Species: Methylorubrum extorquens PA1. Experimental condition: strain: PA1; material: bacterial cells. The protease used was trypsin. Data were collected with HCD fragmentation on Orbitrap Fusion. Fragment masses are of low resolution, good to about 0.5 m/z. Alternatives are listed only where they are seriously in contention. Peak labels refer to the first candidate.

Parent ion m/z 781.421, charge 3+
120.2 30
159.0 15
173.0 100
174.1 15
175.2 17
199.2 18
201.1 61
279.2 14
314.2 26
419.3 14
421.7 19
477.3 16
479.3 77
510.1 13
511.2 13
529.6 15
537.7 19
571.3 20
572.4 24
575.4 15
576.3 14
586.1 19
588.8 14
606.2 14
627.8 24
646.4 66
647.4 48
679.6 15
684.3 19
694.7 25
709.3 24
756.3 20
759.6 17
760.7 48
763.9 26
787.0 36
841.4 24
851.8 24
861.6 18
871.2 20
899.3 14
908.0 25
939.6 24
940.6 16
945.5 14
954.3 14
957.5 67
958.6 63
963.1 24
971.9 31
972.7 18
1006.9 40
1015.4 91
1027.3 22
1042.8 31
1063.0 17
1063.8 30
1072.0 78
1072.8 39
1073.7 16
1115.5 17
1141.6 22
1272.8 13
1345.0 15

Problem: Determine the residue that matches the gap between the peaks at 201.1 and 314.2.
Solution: A gap of 113.1 fits leucine or isoleucine (L/I), residue mass 113.1.

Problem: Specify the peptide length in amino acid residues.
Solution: 20 amino acid residues.

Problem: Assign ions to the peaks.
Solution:
| m/z | ion |
|---|---|
| 173.0 | a2 |
| 1015.4 | y17(2+) |
| 1072.0 | y18(2+) |
| 479.3 | y8(2+) |
| 957.5 | y8 |
| 646.4 | y5 |
| 201.1 | b2 |
| 971.9 | y16(2+) |
| 314.2 | b3 |
| 939.6 | y8-H2O |
| 586.1 | b10(2+) |
| 175.2 | y1 |
| 940.6 | y8-H2O isotope |
| 575.4 | y4 |
| 159.0 | immonium W |

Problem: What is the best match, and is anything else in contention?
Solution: SIISQIERNETNPTLATIWR (secure, 99%)

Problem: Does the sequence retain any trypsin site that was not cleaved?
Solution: 1, C-terminal to R8.

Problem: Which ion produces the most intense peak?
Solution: What appears at m/z 173.0 is a2, namely the first 2 residues (SI), charge 1+, minus CO.